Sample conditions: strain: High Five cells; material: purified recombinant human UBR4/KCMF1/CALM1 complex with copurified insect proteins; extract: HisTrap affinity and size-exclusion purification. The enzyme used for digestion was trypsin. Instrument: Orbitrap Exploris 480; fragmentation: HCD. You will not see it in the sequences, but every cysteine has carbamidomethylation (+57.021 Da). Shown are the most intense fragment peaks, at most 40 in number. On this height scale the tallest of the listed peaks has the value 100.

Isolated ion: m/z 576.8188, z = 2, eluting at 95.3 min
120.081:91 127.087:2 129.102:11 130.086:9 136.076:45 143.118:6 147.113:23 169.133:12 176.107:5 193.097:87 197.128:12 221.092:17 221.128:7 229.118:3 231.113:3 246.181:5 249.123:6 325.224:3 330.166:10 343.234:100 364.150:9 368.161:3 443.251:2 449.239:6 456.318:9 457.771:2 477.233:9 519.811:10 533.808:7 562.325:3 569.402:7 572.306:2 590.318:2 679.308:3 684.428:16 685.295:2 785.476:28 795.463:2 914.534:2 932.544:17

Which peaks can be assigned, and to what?
  147.113 y1 +K
  246.181 y2 +V
  343.234 y3 +P
  456.318 y4 +I
  569.402 y5 +L
  684.428 y6 +D
  785.476 y7 +T
  932.544 y8 +F
  221.092 b2 +GY
  368.161 b3 +F
  129.102 y1-H2O
  130.086 y1-NH3
  325.224 y3-H2O
  914.534 y8-H2O
  457.771 y8-H2O++
  679.308 b6-H2O
  193.097 a2
  169.133 internal-PV-CO
  197.128 internal-PV
  221.128 internal-FT-CO
  229.118 internal-DL
  231.113 internal-FT-H2O
  249.123 internal-FT
  330.166 internal-TDL
  364.150 internal-FTD
  443.251 internal-TDLI
  477.233 internal-FTDL
  120.081 imm(F)
  136.076 imm(Y)

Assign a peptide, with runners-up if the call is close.
GYFTDLIPVK
Estimated confidence: confident

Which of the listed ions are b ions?
b2 and b3.

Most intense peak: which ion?
The peak at m/z 343.234 belongs to y3, i.e. the last 3 residues (PVK), charge 1+.